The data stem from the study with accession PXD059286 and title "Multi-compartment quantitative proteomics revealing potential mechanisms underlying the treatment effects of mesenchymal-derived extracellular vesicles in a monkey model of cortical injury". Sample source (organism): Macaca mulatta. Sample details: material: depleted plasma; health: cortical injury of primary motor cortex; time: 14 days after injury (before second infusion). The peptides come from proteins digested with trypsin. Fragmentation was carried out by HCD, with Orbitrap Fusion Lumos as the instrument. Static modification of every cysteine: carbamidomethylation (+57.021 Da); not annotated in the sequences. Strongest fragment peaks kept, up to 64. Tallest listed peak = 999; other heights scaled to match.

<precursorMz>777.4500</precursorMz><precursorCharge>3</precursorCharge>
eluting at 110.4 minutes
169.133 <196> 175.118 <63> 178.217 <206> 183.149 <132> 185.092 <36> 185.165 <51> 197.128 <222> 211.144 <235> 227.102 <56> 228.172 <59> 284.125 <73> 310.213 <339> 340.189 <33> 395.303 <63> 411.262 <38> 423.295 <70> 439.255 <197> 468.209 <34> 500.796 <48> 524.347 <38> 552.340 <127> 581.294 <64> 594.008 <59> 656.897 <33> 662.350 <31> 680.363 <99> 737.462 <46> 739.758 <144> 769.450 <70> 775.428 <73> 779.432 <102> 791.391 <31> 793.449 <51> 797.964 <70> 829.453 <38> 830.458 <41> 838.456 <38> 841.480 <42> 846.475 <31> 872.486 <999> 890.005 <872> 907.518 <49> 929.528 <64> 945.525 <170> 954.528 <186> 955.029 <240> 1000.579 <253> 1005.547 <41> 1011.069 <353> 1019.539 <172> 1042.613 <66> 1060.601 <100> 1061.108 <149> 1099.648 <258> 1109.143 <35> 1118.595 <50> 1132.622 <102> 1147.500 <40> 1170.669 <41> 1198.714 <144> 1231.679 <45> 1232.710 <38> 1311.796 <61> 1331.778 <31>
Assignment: IPVIEPSGPELVVKPGETVTLR
Posterior probability: 99%
Modified residues: none | Calculated mass: 2329.3257 Da | Explained intensity: 84% | Cleavages seen: 15 of 21 | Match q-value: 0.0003 | Termini: one end was not made by the enzyme | Residues whose order the peaks leave open: P9-E10, G16-L21
Fragment ions:
- 872.486: y8
- 890.005: y17(2+)
- 1011.069: y19(2+)
- 310.213: b3
- 1099.648: y10
- 1000.579: y9
- 955.029: y18(2+) iso1
- 211.144: b2
- 197.128: internal PV
- 439.255: internal PVIE
- 169.133: internal PV-CO
- 954.528: y18(2+)
- 1019.539: b10
- 945.525: y18-H2O(2+)
- 1061.108: y20(2+) iso1
- 739.758: y21(3+)
- 1198.714: y11
- 183.149: a2
- 552.340: b5
- 1132.622: b11
- 1060.601: y20(2+)
- 775.428: y7
- 284.125: internal GPE
- 423.295: b4
- 797.964: y15(2+)
- 769.450: y14(2+)
- 581.294: internal PSGPEL
- 175.118: y1
- 395.303: a4
- 1311.796: y12
- 228.172: internal VK
- 227.102: internal EP
- 793.449: b8
- 500.796: y9(2+)
- 841.480: y16(2+)
- 524.347: a5
- 185.092: internal PS
- 1109.143: y21(2+)
- 468.209: internal PSGPE
- 340.189: internal IEP